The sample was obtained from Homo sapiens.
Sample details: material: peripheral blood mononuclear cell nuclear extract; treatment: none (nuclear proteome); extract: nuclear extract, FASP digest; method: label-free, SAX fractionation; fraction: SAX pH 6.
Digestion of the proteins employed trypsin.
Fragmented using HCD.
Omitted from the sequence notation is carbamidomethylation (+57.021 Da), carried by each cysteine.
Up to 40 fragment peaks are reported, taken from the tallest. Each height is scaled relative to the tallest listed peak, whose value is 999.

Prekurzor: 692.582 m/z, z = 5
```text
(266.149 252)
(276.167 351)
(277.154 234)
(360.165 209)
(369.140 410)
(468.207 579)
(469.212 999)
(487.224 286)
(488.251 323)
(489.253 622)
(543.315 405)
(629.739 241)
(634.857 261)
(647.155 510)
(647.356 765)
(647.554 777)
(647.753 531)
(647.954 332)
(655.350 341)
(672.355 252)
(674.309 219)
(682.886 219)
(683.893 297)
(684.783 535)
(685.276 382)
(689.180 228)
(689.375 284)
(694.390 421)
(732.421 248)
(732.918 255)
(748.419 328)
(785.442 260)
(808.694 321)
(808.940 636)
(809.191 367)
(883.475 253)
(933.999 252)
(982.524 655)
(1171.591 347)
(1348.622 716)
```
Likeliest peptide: LNPKKARAYGPGIEPTGNMVKKRAEFTVETR [toss-up, 60%]
Measured neutral mass: 3457.874 Da
What each peak is: [(276.167, "y2"), (647.155, "y29^5+"), (647.356, "y29^5+ M+1"), (647.554, "y29^5+ M+2"), (647.753, "y29^5+ M+3"), (655.350, "y17^3+"), (682.886, "y11^2+"), (683.893, "b13^2+"), (689.180, "parent-NH3^5+"), (689.375, "parent-NH3^5+ M+1"), (732.421, "y12^2+"), (732.918, "y12^2+ M+1"), (748.419, "b14^2+"), (883.475, "y15^2+"), (933.999, "y16^2+"), (982.524, "y17^2+")]